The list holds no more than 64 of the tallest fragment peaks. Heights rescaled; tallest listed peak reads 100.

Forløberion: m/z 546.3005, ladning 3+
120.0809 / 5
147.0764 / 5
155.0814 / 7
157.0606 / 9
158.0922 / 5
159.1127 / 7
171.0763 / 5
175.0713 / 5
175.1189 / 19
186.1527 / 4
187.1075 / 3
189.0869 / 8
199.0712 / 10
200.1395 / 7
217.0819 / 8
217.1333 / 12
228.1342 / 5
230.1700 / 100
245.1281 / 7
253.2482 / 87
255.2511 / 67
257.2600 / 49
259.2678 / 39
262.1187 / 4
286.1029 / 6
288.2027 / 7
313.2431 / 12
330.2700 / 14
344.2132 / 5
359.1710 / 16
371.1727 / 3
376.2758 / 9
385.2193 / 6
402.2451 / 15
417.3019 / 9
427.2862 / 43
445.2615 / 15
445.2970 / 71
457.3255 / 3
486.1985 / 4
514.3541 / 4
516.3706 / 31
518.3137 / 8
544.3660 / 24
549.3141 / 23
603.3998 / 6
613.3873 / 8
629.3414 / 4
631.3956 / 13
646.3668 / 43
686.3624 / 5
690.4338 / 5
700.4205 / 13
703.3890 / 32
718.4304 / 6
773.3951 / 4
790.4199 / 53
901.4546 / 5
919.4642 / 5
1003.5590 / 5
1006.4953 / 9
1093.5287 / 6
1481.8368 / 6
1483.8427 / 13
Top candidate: K(tmt)SVSSESGPFNLR [highly likely]; alternatively (tmt)-KSVSSESGPFNLR [less likely]
The doubt is over which residue is modified.
Calculated monoisotopic mass: 1635.8783 Da; Backbone bonds with an ion: 11 of 12; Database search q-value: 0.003; Residues the ladder does not order: K1-S2
Peak labels, assuming the first:
175.1189 → y1 +R
288.2027 → y2 +L
402.2451 → y3 +N
549.3141 → y4 +F
646.3668 → y5 +P
703.3890 → y6 +G
790.4199 → y7 +S
919.4642 → y8 +E
1006.4953 → y9 +S
1093.5287 → y10 +S
445.2970 → b2 +K(tmt)S
544.3660 → b3 +V
631.3956 → b4 +S
718.4304 → b5 +S
158.0922 → y1-NH3
385.2193 → y3-NH3
629.3414 → y5-NH3
686.3624 → y6-NH3
773.3951 → y7-NH3
901.4546 → y8-H2O
427.2862 → b2-H2O
613.3873 → b4-H2O
700.4205 → b5-H2O
330.2700 → a1
417.3019 → a2
516.3706 → a3
603.3998 → a4
690.4338 → a5
147.0764 → int SS-CO
155.0814 → int GP
157.0606 → int SS-H2O
159.1127 → int SV-CO
175.0713 → int SS
187.1075 → int SV
189.0869 → int SE-CO
199.0712 → int SE-H2O
200.1395 → int NL-CO
217.0819 → int SE
217.1333 → int PF-CO
228.1342 → int NL
245.1281 → int PF
262.1187 → int FN
359.1710 → int PFN
120.0809 → Imm-F
230.1700 → whole tag

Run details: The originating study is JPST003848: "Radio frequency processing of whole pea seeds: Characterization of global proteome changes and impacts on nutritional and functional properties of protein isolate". The analysed material came from Lathyrus oleraceus subsp. oleraceus. Recorded for this sample: material: seed protein isolate. Enzymatic digestion was performed using trypsin. These spectra were measured on Q Exactive.